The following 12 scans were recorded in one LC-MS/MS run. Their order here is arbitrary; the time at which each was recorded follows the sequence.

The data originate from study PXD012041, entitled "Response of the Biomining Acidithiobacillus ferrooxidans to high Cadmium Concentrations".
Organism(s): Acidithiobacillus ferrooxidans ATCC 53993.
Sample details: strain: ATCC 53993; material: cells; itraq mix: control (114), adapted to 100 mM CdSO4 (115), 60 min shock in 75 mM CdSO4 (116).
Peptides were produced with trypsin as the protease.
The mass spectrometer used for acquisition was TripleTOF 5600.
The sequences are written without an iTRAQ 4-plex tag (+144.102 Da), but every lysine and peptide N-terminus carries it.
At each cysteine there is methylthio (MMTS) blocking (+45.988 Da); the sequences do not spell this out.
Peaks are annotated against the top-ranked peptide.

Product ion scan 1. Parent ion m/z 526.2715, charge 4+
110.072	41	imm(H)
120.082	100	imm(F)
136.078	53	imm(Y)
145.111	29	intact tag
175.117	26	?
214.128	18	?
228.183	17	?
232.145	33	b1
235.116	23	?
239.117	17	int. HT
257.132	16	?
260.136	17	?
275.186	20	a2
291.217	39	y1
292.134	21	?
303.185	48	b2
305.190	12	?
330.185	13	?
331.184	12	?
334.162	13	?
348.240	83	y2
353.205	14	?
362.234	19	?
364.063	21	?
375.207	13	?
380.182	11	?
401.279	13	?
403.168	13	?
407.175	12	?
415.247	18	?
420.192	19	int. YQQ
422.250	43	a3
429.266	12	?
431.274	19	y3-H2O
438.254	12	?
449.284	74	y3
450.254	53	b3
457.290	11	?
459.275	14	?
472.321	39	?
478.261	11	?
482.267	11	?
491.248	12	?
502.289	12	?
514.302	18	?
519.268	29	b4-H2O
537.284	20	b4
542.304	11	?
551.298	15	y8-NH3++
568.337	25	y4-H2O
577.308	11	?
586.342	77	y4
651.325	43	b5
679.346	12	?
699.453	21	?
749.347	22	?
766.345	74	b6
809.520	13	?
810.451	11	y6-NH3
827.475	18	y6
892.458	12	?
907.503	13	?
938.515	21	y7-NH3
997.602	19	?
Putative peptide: SAFSNDFAYQQIHTGK
Confidence: very high, 99%
Eluted at 78.2 min

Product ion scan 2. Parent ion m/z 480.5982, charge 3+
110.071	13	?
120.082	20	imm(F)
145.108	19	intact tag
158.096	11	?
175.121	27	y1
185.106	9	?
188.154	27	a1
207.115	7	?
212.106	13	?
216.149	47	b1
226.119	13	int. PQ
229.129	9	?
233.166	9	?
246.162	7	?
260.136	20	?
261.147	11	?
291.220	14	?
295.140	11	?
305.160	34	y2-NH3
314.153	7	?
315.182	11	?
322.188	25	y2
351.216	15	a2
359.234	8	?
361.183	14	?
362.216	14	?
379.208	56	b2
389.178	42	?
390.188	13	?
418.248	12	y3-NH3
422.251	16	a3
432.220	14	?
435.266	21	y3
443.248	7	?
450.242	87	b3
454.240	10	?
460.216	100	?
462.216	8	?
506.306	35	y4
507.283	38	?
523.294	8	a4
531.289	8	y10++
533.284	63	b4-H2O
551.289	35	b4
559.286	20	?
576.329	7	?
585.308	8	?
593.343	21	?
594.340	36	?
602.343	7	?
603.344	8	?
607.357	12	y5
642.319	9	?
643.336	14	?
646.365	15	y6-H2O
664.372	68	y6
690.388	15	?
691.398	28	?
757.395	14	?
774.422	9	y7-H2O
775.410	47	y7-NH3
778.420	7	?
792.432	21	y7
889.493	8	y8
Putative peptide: AYATPQGTAIFR
Confidence: very high, 99%
Eluted at 75.5 min

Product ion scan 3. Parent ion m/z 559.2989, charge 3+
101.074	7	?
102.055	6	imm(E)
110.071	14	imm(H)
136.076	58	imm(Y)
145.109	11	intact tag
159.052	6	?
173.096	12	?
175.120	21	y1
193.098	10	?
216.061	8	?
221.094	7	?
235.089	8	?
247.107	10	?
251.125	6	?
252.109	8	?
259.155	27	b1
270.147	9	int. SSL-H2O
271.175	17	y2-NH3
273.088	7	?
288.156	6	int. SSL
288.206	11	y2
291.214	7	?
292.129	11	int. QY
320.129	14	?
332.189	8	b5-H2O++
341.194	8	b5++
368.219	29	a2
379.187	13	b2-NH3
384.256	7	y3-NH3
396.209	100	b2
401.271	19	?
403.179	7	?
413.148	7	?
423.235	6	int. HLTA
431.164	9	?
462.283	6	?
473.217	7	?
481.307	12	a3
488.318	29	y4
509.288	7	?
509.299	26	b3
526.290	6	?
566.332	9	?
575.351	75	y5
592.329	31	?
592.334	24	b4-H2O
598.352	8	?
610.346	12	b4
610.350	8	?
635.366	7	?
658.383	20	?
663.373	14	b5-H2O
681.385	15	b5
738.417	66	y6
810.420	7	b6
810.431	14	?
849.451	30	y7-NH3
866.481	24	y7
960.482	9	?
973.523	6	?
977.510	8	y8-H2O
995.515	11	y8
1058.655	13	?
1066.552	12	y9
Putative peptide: NHLTAEQYSSLLR
Confidence: very high, 99%
Eluted at 74.8 min

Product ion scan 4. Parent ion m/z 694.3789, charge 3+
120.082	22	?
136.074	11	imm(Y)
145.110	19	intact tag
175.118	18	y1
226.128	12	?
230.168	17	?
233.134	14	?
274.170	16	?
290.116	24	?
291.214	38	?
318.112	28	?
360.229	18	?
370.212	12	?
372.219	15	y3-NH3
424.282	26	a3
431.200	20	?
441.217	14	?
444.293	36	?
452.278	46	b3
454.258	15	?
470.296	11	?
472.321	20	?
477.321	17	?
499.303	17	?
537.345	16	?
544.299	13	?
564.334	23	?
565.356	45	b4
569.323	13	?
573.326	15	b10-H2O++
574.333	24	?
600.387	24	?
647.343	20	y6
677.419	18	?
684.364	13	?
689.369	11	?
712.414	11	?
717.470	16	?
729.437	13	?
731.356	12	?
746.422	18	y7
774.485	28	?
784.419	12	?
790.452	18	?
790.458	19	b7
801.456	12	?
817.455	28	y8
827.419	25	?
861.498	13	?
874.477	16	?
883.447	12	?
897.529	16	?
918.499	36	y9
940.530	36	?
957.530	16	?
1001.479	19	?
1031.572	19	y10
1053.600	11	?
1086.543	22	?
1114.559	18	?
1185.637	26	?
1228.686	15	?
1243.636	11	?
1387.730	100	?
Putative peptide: VAHIPGAPYLTAVSGNTIR
Confidence: very high, 99%
Eluted at 106.4 min

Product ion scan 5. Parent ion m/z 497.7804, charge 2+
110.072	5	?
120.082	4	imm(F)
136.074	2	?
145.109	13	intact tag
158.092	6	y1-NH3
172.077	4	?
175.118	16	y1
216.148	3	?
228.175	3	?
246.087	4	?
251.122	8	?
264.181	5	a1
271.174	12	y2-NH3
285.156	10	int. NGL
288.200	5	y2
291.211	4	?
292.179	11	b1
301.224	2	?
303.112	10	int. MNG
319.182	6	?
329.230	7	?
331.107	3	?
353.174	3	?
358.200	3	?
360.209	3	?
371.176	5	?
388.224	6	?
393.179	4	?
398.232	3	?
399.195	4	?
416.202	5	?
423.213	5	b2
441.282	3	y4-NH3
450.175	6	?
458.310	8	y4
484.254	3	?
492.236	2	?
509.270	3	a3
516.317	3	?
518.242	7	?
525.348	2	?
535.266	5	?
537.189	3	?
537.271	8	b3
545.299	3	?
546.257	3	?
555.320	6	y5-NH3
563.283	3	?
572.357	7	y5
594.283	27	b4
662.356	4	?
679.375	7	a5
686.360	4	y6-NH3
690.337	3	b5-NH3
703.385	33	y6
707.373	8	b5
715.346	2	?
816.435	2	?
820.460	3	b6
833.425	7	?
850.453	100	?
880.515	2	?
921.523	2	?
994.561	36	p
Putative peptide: FMNGLLR
Confidence: very high, 99%
Eluted at 88.7 min

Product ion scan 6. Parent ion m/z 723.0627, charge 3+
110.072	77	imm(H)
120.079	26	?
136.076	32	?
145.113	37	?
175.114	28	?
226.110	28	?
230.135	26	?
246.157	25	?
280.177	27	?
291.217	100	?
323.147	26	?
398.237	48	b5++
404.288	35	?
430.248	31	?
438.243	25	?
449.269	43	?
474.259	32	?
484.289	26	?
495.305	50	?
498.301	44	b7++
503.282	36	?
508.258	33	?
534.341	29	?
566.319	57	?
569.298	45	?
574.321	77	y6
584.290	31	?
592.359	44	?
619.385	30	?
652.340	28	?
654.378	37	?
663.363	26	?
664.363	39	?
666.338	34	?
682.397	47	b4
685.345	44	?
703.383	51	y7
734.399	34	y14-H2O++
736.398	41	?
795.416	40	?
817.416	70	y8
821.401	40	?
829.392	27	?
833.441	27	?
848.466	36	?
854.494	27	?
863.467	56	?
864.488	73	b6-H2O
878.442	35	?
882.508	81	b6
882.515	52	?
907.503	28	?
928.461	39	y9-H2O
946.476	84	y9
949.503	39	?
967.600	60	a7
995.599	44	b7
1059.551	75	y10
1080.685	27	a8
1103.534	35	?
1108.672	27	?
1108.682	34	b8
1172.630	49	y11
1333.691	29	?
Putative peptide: MRHIISILLENEAGALSR
Confidence: very high, 99%
Eluted at 135.7 min

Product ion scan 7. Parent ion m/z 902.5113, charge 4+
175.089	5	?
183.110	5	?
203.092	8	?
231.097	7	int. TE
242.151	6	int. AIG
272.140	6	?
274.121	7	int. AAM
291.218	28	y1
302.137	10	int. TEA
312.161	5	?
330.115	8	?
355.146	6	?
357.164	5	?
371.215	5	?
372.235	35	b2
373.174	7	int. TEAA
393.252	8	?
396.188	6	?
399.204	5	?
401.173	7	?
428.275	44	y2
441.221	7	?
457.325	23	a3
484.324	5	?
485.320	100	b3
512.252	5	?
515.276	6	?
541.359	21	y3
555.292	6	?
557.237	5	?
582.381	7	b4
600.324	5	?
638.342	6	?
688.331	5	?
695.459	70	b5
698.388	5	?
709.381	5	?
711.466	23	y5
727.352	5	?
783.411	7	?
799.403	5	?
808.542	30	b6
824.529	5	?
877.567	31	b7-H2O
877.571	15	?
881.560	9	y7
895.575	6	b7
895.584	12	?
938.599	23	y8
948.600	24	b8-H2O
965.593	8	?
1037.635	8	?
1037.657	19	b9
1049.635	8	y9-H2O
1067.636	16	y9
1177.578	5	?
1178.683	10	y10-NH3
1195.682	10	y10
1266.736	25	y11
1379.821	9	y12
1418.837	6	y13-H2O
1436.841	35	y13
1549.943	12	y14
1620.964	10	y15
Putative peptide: LNIPLLSAAMDTVTEAAMAIGLAQEGGIGIIHK
Confidence: very high, 99%
Eluted at 195.3 min

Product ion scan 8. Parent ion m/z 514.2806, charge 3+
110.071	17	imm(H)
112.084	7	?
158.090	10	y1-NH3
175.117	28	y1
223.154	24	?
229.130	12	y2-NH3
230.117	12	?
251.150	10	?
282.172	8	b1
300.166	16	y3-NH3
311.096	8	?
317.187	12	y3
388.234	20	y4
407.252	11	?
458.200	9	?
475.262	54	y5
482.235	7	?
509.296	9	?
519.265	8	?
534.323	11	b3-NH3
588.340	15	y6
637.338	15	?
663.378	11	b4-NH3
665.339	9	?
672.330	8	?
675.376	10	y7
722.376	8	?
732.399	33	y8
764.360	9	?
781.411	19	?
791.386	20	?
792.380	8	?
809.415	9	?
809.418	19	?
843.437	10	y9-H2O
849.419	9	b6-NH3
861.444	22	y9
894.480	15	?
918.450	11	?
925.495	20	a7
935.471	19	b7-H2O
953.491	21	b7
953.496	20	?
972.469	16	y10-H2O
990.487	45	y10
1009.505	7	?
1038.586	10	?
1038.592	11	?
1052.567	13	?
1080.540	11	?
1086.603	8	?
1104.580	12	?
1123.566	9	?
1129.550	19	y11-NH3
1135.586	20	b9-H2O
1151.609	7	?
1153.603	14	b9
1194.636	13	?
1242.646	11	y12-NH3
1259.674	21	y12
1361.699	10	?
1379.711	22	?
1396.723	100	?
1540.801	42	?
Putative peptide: HIREEGSISAAAR
Confidence: very high, 99%
Eluted at 29.8 min

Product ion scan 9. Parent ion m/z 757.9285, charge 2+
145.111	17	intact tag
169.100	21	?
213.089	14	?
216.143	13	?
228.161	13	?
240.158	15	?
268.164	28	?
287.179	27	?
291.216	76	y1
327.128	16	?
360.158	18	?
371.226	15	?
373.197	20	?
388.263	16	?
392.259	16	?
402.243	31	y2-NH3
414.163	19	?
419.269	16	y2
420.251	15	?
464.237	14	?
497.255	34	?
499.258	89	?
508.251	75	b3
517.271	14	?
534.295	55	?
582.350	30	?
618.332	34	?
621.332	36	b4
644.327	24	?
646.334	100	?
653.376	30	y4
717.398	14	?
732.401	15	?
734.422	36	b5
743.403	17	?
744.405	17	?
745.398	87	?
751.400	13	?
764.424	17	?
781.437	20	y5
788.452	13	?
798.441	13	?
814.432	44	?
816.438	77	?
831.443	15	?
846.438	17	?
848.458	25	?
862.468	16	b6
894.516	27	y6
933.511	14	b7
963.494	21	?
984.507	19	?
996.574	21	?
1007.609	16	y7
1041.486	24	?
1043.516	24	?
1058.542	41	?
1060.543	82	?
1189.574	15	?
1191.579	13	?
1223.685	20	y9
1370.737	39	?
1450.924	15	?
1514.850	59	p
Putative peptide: FTDILQAYQK
Confidence: very high, 99%
Eluted at 105.9 min

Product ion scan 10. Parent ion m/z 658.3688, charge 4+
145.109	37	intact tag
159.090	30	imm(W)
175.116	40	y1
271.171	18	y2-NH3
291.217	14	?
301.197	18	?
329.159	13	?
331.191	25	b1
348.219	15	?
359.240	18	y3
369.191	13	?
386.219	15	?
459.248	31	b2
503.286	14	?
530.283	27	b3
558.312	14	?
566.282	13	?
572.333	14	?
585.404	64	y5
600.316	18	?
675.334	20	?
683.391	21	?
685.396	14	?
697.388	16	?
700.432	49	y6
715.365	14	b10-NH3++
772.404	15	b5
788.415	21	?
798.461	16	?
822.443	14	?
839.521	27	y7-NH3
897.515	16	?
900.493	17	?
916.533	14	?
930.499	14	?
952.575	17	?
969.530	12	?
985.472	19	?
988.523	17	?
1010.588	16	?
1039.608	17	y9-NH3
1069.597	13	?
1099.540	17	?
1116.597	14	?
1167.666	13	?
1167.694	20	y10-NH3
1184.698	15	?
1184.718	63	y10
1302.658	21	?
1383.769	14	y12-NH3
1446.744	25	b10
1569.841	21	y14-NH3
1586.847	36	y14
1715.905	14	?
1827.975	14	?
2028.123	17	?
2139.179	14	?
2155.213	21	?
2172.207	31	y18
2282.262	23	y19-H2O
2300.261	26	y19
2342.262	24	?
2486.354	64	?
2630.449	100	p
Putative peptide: WQAELKGETDQSLRDLLAIR
Confidence: very high, 99%
Eluted at 140.0 min

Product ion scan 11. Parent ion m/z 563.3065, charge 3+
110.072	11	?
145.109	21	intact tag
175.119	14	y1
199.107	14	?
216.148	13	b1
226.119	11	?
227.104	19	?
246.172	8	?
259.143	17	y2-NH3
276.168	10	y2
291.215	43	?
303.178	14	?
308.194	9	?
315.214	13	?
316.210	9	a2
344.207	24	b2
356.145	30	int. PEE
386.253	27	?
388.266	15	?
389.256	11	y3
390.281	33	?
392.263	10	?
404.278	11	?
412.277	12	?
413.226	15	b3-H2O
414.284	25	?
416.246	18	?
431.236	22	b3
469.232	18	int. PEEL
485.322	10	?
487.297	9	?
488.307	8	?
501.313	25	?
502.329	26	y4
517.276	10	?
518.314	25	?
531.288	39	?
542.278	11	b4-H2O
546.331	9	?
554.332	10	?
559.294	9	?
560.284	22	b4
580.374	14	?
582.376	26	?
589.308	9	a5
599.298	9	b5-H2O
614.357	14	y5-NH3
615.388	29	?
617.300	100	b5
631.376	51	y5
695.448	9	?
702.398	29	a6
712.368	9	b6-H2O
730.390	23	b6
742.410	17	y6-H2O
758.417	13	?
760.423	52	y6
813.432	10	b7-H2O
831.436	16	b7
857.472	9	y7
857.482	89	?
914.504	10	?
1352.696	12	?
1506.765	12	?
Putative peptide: AQSEGITPEELITR
Confidence: very high, 99%
Eluted at 89.5 min

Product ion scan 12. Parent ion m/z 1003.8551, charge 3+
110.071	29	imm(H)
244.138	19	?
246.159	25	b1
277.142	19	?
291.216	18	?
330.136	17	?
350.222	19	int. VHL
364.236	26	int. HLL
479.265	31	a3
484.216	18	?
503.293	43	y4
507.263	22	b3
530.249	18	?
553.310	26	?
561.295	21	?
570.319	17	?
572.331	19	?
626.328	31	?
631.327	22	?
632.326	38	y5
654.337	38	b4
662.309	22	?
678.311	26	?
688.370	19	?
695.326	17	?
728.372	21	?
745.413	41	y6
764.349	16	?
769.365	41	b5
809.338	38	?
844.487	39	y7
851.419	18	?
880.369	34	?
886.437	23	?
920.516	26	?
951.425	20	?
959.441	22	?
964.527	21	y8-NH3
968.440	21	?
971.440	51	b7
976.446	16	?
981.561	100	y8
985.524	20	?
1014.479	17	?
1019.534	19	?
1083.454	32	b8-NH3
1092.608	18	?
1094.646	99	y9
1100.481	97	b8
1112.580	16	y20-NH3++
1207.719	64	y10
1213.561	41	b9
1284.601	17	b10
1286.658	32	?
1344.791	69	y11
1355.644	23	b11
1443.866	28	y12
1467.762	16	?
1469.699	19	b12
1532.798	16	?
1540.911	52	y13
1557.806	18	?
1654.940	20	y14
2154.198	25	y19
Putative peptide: TFNFDSDEIAANPVHLLHVLETQVR
Confidence: very high, 99%
Eluted at 172.8 min